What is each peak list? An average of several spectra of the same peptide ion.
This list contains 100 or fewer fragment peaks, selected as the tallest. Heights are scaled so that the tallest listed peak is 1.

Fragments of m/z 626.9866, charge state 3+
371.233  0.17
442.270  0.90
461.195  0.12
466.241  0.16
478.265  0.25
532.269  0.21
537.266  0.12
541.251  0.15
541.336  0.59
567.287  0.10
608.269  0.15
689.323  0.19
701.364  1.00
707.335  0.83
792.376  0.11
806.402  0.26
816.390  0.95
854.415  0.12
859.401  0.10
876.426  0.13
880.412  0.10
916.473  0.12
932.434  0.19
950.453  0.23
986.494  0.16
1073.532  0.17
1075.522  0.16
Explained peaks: 371.23 y3 +VPR; 442.27 y4 +A; 541.34 y5 +V; 701.36 y6 +C[Carbamidomethyl]; 816.39 y7 +D; 986.49 y9 +GL; 1073.53 y10 +S; 537.27 y10++; 608.27 b5; 707.34 b6 +V; 806.40 b7 +V; 950.45 b9 +SG; 689.32 b6-H2O; 932.43 b9-H2O; 461.20 int TMLD
Top candidate: FTMLDVVSGLDC[Carbamidomethyl]VAVPR, very high
Molecular formula: C82H135N21O25S2
Share of listed intensity explained: 78%
Cleavages seen: 10 of 16
Order taken from the database: F1-D5, V15-R17

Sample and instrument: Species of origin: Zea mays. The data were collected using CID fragmentation.